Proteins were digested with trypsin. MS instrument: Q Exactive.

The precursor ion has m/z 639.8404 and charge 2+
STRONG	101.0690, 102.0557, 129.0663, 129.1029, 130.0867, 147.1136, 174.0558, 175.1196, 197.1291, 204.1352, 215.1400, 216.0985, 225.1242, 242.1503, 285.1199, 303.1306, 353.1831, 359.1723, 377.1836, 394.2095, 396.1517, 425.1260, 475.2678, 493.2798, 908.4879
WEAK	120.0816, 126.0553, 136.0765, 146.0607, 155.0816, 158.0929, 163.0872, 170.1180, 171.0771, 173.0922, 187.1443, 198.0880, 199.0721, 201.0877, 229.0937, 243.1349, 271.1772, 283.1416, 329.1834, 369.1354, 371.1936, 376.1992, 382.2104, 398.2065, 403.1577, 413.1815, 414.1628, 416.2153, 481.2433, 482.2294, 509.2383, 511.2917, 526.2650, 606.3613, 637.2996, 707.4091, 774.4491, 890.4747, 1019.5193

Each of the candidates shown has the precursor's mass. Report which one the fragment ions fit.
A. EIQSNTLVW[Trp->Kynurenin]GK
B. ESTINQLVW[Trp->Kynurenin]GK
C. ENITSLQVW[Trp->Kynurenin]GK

Choose A, EIQSNTLVW[Trp->Kynurenin]GK.

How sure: high
Peak labels:
102.0557	a1
129.1029	y1-H2O
130.0867	y1-NH3
147.1136	y1
204.1352	y2
215.1400	a2
225.1242	b2-H2O
243.1349	b2
285.1199	int SNT-H2O
303.1306	int SNT
329.1834	int IQS
353.1831	b3-H2O
371.1936	b3
376.1992	y3-H2O
377.1836	y3-NH3
394.2095	y3
416.2153	int SNTL
475.2678	y4-H2O
493.2798	y4
606.3613	y5
707.4091	y6
890.4747	y8-H2O
908.4879	y8
1019.5193	y9-NH3